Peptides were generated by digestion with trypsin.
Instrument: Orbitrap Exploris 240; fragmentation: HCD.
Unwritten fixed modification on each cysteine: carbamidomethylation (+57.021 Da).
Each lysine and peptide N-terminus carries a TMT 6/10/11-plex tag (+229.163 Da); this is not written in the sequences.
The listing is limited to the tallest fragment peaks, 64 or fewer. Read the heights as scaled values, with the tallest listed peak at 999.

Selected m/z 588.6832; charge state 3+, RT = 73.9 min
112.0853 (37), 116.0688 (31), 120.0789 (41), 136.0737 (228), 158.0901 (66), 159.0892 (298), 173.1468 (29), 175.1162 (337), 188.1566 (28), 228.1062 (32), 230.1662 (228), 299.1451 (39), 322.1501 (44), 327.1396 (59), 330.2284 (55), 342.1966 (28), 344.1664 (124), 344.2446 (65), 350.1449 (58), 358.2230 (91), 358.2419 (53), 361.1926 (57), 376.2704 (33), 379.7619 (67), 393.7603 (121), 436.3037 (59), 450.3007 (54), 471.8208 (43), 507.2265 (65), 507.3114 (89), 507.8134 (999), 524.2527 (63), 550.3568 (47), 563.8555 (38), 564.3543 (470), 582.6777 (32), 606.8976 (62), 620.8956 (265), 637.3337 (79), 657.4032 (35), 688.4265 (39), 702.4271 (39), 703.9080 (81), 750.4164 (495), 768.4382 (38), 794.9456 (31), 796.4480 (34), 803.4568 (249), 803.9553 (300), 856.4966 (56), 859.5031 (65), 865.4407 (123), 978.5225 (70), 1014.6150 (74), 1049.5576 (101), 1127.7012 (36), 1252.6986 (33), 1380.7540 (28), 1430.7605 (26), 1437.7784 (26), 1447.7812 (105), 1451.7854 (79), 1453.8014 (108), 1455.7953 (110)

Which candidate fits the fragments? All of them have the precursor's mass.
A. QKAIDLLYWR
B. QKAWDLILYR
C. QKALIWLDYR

A. Matched ions (b and y): 19 for A, 9 for B and 9 for C.

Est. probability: 99%
Matched peaks: {"112.0853": "immonium R-NH3", "136.0737": "immonium Y", "158.0901": "y1-NH3", "159.0892": "immonium W", "175.1162": "y1", "230.1662": "cleaved tag", "322.1501": "int(YW-CO)", "330.2284": "a1", "342.1966": "int(IDL)", "344.1664": "y2-NH3", "350.1449": "int(YW)", "358.2230": "b1", "358.2419": "b2^2", "361.1926": "y2", "393.7603": "b3^2", "450.3007": "b4^2", "507.2265": "y3-NH3", "507.8134": "b5^2", "524.2527": "y3", "564.3543": "b6^2", "582.6777": "parent-H2O^3", "620.8956": "b7^2", "637.3337": "y4", "657.4032": "int(KAID)", "702.4271": "b8^2", "703.9080": "y9^2", "750.4164": "y5", "865.4407": "y6", "978.5225": "y7", "1014.6150": "b5", "1049.5576": "y8", "1127.7012": "b6"}